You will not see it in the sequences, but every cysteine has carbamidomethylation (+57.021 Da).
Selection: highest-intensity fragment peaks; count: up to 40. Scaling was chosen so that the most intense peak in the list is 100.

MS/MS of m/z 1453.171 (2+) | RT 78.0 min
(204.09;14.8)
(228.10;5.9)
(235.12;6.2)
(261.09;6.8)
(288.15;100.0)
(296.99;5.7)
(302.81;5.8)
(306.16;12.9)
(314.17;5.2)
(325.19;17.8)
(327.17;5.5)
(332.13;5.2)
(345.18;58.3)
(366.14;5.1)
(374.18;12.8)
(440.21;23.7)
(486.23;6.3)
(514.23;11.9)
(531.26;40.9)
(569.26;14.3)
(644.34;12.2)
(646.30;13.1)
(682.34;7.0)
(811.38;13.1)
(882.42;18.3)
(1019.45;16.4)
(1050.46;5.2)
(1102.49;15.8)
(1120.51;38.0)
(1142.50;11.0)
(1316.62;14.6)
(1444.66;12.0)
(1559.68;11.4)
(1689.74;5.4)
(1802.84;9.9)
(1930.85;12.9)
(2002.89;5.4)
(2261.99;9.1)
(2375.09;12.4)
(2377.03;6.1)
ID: APHPDQPEFTPVQDELEAMELWGP(+15.99)GV (0.90)
Theoretical neutral mass: 2904.3276 Da
Share of listed intensity explained: 76%
Protein match: Collagen alpha-1(XIV) chain (COL14A1, Q05707)
Protein positions: 1771-1796
Protein's organism: Homo sapiens
Observed mass: 2904.327 Da
Ions assigned:
(204.09;14.8) = none
(228.10;5.9) = int. GP(+15.99)G
(235.12;6.2) = int. PH
(261.09;6.8) = int. ME
(288.15;100.0) = y3
(296.99;5.7) = none
(302.81;5.8) = none
(306.16;12.9) = b3
(314.17;5.2) = int. LEA
(325.19;17.8) = int. PVQ
(327.17;5.5) = y4-H2O
(332.13;5.2) = none
(345.18;58.3) = y4
(366.14;5.1) = none
(374.18;12.8) = int. MEL
(440.21;23.7) = int. PVQD
(486.23;6.3) = int. ELWG
(514.23;11.9) = none
(531.26;40.9) = y5
(569.26;14.3) = int. PVQDE
(644.34;12.2) = y6
(646.30;13.1) = b6
(682.34;7.0) = int. PVQDEL
(811.38;13.1) = none
(882.42;18.3) = none
(1019.45;16.4) = b9
(1050.46;5.2) = none
(1102.49;15.8) = b10-H2O
(1120.51;38.0) = b10
(1142.50;11.0) = none
(1316.62;14.6) = b12
(1444.66;12.0) = b13
(1559.68;11.4) = none
(1689.74;5.4) = none
(1802.84;9.9) = none
(1930.85;12.9) = none
(2002.89;5.4) = none
(2261.99;9.1) = b20
(2375.09;12.4) = b21
(2377.03;6.1) = none

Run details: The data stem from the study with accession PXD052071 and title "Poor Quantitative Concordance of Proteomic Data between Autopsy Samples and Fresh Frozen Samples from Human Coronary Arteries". The material is from Homo sapiens. Conditions of this sample: material: left anterior descending coronary artery, proximal segment. The proteins underwent trypsin digestion. For these measurements the instrument was Q Exactive HF and fragmentation was done by HCD.